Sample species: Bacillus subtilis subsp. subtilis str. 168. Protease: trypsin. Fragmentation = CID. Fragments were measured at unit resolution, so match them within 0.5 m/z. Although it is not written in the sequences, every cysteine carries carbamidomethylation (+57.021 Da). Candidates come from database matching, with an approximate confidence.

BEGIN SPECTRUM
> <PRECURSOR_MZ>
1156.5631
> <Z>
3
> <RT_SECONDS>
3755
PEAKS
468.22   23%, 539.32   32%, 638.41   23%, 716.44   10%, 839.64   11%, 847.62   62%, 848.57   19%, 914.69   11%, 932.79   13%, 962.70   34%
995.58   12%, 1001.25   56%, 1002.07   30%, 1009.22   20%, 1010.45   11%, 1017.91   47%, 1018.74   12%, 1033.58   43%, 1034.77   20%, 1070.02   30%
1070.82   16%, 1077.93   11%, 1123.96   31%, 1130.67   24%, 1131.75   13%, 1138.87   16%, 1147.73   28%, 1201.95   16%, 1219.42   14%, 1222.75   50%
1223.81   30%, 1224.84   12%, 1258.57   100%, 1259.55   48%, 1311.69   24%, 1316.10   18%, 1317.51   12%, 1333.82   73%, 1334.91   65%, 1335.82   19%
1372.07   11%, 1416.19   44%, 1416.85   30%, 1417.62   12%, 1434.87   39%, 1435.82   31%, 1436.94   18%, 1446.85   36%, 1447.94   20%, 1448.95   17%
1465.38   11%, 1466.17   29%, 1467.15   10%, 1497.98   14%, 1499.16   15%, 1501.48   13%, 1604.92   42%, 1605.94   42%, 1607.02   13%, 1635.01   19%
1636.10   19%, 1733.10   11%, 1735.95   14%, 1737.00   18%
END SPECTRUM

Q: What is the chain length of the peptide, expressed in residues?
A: Residue count: 31.

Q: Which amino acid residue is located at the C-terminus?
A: R, that is, arginine.

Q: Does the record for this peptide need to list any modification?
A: Yes. Modification entry: cyclisation to pyroglutamate on the N-terminus.

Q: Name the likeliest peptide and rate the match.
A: (-17.03)-QQIDAVAEDLRPDAVKTGMLWNADMIEEVAR
Estimated confidence: 99%

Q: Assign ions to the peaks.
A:
y22^2	1258.57
y11	1333.82
y11 13C	1334.91
y7	847.62
y27^3	1001.25
b11	1222.75
y18^2	1017.91
y25^2	1416.19
y9	1033.58
b15	1604.92
b15 13C	1605.94
b13	1434.87
y12	1446.85
y8	962.70
b5	539.32
y20^2	1123.96
b13 13C	1435.82
b13-H2O	1416.85
b11 13C	1223.81
y10	1147.73
y10-NH3	1130.67
b6	638.41
b4	468.22
y12 13C	1447.94
y9 13C	1034.77
y14	1635.01
y7 13C	848.57
y14 13C	1636.10
y23^2	1316.10
y15 13C	1737.00
y21^2	1201.95
y15	1735.95
b27^2	1497.98
y16^2	932.79
y10-NH3 13C	1131.75
b16	1733.10
y26^2	1465.38
y6	716.44